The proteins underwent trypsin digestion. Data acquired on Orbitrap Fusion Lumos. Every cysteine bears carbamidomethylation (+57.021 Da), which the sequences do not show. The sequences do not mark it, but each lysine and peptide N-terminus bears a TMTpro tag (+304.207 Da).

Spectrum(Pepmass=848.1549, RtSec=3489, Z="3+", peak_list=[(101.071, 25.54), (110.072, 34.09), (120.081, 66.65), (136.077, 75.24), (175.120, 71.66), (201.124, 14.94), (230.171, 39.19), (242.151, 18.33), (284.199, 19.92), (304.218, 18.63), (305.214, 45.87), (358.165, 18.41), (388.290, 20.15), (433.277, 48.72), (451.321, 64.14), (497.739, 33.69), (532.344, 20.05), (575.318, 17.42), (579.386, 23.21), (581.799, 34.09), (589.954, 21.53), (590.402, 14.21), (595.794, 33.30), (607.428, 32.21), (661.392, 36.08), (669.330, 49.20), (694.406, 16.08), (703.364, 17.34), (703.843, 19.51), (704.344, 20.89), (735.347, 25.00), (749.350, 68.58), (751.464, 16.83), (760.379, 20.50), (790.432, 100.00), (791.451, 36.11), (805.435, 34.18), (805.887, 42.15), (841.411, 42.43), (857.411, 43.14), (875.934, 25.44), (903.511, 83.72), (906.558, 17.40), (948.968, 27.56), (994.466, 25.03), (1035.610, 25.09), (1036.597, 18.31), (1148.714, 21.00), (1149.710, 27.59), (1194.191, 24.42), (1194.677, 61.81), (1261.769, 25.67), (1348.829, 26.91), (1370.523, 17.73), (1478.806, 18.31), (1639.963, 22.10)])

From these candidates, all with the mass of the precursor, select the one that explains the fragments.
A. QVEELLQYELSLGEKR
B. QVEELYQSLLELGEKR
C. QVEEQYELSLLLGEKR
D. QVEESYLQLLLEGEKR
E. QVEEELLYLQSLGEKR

Option: B; peptide: QVEELYQSLLELGEKR. Matches (b and y ions) = 10 for A, 14 for B, 8 for C, 10 for D and 8 for E.

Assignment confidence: 99%
Matched peaks: 175.12: y1 | 607.43: y2 | 304.22: y2^2 | 906.56: y5 | 1035.61: y6 | 1148.71: y7 | 1261.77: y8 | 1348.83: y9 | 1639.96: y11 | 433.28: b1 | 532.34: b2 | 661.39: b3 | 790.43: b4 | 903.51: b5 | 590.40: y2-NH3 | 358.17: int(VEE) | 101.07: immonium Q | 136.08: immonium Y | 305.21: whole tag | 1149.71: y7 M+1